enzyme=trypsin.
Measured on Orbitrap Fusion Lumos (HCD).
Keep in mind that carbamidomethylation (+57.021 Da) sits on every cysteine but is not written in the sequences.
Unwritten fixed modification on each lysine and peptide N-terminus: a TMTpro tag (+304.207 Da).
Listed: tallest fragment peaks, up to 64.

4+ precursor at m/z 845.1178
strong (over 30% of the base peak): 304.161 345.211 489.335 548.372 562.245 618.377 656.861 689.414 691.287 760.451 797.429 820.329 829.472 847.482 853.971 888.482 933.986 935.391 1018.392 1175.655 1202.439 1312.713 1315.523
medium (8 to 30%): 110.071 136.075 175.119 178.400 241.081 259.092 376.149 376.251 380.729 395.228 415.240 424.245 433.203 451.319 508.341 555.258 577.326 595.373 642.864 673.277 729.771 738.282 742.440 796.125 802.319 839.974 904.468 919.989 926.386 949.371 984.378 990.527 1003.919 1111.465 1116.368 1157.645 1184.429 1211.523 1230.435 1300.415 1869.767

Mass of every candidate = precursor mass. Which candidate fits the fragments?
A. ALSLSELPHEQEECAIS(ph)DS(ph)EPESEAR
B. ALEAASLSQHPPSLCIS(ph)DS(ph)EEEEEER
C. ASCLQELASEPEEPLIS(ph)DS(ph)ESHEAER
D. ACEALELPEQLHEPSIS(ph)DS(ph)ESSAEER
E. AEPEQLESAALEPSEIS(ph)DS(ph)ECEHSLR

B (ALEAASLSQHPPSLCIS(ph)DS(ph)EEEEEER). Series b and y, matched ions: 4 for A, 21 for B, 3 for C, 4 for D and 2 for E.

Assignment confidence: 99%
Peak annotations: 110.071 (immonium H), 175.119 (y1), 241.081 (internal EE-H2O), 259.092 (internal EE), 304.161 (y2), 376.251 (b1), 395.228 (internal PPSL), 433.203 (y3), 489.335 (b2), 555.258 (internal PPSLC), 562.245 (y4), 618.377 (b3), 656.861 (b10(2+)), 673.277 (y5-H2O), 689.414 (b4), 691.287 (y5), 742.440 (b5-H2O), 760.451 (b5), 797.429 (b13(2+)), 802.319 (y6-H2O), 820.329 (y6), 829.472 (b6-H2O), 847.482 (b6), 853.971 (b14(2+)), 933.986 (b15(2+)), 949.371 (y7), 984.378 (y16-H3PO4(2+)), 990.527 (b16(2+)), 1018.392 (y8-H3PO4), 1116.368 (y8), 1157.645 (b9-H2O), 1175.655 (b9), 1300.415 (y10-H3PO4), 1312.713 (b10)